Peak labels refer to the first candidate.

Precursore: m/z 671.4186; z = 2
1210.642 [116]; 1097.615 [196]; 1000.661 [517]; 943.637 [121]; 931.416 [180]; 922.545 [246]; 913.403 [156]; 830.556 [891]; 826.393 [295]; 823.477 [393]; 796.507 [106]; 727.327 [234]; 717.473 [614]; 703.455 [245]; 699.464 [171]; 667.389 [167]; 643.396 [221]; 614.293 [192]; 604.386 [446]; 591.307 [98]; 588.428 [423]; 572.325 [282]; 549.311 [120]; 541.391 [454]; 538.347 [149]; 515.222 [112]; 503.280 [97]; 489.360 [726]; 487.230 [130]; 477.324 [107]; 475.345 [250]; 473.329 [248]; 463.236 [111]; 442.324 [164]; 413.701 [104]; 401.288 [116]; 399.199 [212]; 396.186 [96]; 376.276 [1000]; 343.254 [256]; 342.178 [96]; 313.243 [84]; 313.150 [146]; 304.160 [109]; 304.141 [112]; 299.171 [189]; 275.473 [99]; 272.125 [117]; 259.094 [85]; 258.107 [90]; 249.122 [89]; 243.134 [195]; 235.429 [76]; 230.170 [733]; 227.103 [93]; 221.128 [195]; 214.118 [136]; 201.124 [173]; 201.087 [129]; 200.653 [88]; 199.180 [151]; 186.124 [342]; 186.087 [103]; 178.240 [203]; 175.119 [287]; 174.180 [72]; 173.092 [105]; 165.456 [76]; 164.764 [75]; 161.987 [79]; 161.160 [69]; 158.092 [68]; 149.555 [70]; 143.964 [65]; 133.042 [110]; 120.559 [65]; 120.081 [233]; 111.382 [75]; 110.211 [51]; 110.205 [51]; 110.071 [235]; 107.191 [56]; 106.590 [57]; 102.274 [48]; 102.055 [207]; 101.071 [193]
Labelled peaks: Imm-Q (101.07), Imm-E (102.06), a2 (186.12), b2 (214.12), whole tag (230.17), internal QGI (299.17), b3 (342.18), y1 (376.28), b4 (399.20), y2 (489.36), y3 (588.43), y4-H2O (699.46), y4 (717.47), y5 (830.56), y6 (943.64), y7 (1000.66)
Proposed peptide: NVQGIIEVLK[TMT6plex], 99%
Modified residues: a TMT 6/10/11-plex tag on K10
Theoretical neutral mass: 1340.8230 Da
Error: -0.3 ppm
Bond coverage: 8 of 9
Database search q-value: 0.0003
Source protein: PROP1-like PPR domain-containing protein (LRPPRC, A0ABI7XU63)
Protein positions: 454-463

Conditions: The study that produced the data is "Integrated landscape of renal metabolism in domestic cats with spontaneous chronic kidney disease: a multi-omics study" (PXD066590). Organism: Felis catus. Sample details: material: kidney medulla. Protein cleavage by trypsin. Spectrometer: Orbitrap Fusion Lumos.